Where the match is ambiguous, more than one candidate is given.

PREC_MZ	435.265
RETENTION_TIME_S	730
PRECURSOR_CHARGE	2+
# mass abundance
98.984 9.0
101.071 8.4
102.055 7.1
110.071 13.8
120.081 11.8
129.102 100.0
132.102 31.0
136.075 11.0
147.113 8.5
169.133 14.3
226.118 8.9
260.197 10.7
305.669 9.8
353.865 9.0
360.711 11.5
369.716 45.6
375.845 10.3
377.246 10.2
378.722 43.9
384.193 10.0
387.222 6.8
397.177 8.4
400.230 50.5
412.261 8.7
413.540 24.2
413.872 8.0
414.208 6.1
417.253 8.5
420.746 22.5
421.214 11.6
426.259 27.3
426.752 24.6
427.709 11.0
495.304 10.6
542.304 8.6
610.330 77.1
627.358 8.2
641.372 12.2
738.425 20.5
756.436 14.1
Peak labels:
132.102: y(1) +L
260.197: y(2) +K
495.304: b(5)
610.330: b(6) +D
305.669: b(6)^2
738.425: b(7) +K
369.716: b(7)^2
360.711: b(7)-H2O^2
169.133: a(2)
426.259: p-H2O^2
426.752: p-NH3^2
414.208: RAAD internal
Rank 1: PVRAADKL
Certainty: 90%
Also possible: none found
Modifications: none | Monoisotopic mass: 868.5131 Da | Intensity explained: 38% | Bond coverage: 3 of 7 | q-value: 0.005 | Species: Homo sapiens | Residues whose order the peaks leave open: P1-A5

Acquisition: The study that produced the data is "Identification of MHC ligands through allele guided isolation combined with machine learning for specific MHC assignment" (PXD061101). Sample species: Homo sapiens. Conditions of this sample: strain: LP-1; material: cell line MHC class I immunopeptides; extract: sequential acetonitrile elution (mix). Note that the peptides were measured with no protease digestion. Fragmentation: HCD; instrument: Q Exactive.